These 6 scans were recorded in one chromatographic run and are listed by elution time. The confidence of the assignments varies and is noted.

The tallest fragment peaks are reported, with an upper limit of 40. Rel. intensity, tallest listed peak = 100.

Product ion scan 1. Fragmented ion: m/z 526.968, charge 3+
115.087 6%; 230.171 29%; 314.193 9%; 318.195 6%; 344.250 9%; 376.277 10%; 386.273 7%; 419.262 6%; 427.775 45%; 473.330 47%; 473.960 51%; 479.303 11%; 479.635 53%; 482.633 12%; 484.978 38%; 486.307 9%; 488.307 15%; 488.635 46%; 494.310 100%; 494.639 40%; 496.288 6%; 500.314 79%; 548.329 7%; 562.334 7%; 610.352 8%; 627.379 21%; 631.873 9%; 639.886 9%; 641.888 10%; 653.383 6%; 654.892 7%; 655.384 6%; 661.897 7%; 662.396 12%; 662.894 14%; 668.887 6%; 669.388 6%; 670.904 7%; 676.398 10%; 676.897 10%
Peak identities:
376.277  y1
473.330  y2
427.775  y5^2+
386.273  b1
419.262  y5-NH3^2+
548.329  y8-H3PO4^2+
627.379  b4-H3PO4
314.193  b4-H3PO4^2+
494.310  parent-H3PO4^3+
230.171  whole tag
Candidates, best first:
* [TMT6plex]-RATS[Phospho]PQRPK[TMT6plex] - good
* [TMT6plex]-RAT[Phospho]SPQRPK[TMT6plex] - speculative
Positional isomers that this scan does not fully resolve.
Elemental formula: C59[13C]8H118N19[15N]2O20P
Explained intensity: 35%

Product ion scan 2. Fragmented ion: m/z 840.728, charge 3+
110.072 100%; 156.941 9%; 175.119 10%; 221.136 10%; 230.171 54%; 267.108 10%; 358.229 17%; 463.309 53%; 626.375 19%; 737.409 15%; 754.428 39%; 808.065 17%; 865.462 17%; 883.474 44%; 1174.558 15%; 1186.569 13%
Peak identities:
463.309  y2
626.375  y3
754.428  y4
883.474  y5
358.229  b1
737.409  y4-NH3
865.462  y5-H2O
1174.558  b10-H3PO4
808.065  parent-H3PO4^3+
267.108  int(HE)
110.072  Imm-H
230.171  whole tag
Candidates, best first:
* [TMT6plex]-QTTGS[Phospho]GSSQELDHEQYSK[TMT6plex] - speculative
* [TMT6plex]-QTT[Phospho]GSGSSQELDHEQYSK[TMT6plex] - speculative
* [TMT6plex]-QT[Phospho]TGSGSSQELDHEQYSK[TMT6plex] - speculative
* [TMT6plex]-QTTGSGS[Phospho]SQELDHEQYSK[TMT6plex] - speculative
Positional isomers that this scan does not fully resolve.

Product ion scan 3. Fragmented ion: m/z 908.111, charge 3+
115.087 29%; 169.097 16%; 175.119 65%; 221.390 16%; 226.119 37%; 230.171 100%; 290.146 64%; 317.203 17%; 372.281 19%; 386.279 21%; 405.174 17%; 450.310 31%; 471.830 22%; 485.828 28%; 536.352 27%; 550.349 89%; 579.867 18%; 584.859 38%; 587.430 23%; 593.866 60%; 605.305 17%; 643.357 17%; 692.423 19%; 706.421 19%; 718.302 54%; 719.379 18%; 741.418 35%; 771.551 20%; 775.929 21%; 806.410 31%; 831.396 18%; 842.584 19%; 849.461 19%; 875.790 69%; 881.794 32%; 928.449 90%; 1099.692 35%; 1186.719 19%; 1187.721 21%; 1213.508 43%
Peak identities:
175.119  y1
290.146  y2
405.174  y3
718.302  y6
587.430  b1
771.551  b3
386.279  b3^2+
842.584  b4
450.310  b5^2+
485.828  b6^2+
1099.692  b7
550.349  b7^2+
1186.719  b8
593.866  b8^2+
706.421  b10^2+
1213.508  y12-H3PO4
584.859  b8-H2O^2+
169.097  int(PA)
226.119  int(PQ)
230.171  whole tag
1187.721  b8 13C
Candidates, best first:
* [TMT6plex]-K[TMT6plex]LAAGAESPQPASGNS[Phospho]PSEDDR - fair
* [TMT6plex]-K[TMT6plex]LAAGAESPQPAS[Phospho]GNSPSEDDR - speculative
Positional isomers that this scan does not fully resolve.

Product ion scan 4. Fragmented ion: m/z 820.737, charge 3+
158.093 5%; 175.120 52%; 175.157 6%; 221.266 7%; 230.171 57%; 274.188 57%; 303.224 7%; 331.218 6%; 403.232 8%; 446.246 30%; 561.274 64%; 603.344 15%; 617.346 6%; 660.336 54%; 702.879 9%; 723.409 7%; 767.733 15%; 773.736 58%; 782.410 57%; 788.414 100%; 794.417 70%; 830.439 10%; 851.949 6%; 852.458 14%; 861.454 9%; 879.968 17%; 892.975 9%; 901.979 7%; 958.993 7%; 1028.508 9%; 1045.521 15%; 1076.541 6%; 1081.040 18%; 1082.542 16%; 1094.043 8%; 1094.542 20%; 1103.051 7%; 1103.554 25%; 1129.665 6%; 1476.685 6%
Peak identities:
175.120  y1
274.188  y2
403.232  y3
331.218  b1
446.246  b2
561.274  b3
660.336  b4
617.346  b7^2+
158.093  y1-NH3
1028.508  y9-H3PO4
958.993  y15-H3PO4^2+
851.949  b12-H3PO4^2+
303.224  a1
230.171  whole tag
Candidates, best first:
* [TMT6plex]-TDDVSEK[TMT6plex]TS[Phospho]LADQEEVR - fair
* [TMT6plex]-TDDVS[Phospho]EK[TMT6plex]TSLADQEEVR - speculative
* [TMT6plex]-TDDVSEK[TMT6plex]T[Phospho]SLADQEEVR - speculative
Positional isomers that this scan does not fully resolve.

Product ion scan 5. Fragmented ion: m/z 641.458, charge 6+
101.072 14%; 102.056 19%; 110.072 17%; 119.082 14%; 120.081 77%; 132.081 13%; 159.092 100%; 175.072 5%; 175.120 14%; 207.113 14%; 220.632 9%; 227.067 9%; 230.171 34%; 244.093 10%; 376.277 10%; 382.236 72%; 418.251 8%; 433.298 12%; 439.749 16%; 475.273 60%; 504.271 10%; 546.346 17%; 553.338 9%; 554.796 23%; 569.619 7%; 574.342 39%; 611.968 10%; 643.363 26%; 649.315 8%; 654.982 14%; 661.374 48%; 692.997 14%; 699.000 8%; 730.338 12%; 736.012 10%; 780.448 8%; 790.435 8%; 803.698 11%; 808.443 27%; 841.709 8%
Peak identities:
175.120  y1
382.236  y5^2+
439.749  y6^2+
504.271  y7^2+
554.796  y8^2+
699.000  y16^3+
418.251  b2
475.273  b3
574.342  b4
661.374  b5
808.443  b6
643.363  b5-H2O
790.435  b6-H2O
546.346  a4
780.448  a6
175.072  int(SS)
244.093  int(QD)
101.072  Imm-Q
102.056  Imm-E
120.081  Imm-F
159.092  Imm-W
230.171  whole tag
Candidates, best first:
* [TMT6plex]-STGVSFWT[Phospho]QDSDENEQERQSDTEDGSSK[TMT6plex]R - speculative
* [TMT6plex]-STGVSFWTQDS[Phospho]DENEQERQSDTEDGSSK[TMT6plex]R - speculative
* [TMT6plex]-STGVSFWTQDSDENEQERQS[Phospho]DTEDGSSK[TMT6plex]R - speculative
Positional isomers that this scan does not fully resolve.

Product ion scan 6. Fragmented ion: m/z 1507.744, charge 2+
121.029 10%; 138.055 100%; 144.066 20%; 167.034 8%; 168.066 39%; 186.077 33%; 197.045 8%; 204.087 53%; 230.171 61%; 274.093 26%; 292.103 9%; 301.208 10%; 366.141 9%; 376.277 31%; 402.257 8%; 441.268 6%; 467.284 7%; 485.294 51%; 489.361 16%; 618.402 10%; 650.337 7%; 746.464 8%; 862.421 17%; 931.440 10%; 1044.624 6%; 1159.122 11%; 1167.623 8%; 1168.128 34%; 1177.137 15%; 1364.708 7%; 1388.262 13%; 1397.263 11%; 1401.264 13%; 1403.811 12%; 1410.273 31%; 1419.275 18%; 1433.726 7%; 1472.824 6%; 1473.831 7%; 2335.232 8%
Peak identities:
376.277  y1
489.361  y2
618.402  y3
746.464  y4
1044.624  y7
1403.811  y10
301.208  b1
402.257  b2
1472.824  y11-H3PO4
1167.623  y19-H3PO4^2+
485.294  b3-H3PO4
650.337  int(PPNQGR)
230.171  whole tag
1473.831  y11-H3PO4 13C
Candidates, best first:
* [TMT6plex]-ATT[Phospho]PPNQGRPDS[Phospho]PVYANLQELK[TMT6plex] - good
Elemental formula: C120[13C]8H208N32[15N]2O45P2
Explained intensity: 32%

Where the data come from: organism=Mus musculus. Sample conditions: method: TMT labelled, phosphopeptide enrichment, LC-MS/MS. Digestion of the proteins employed trypsin. Precursor fragmentation: HCD.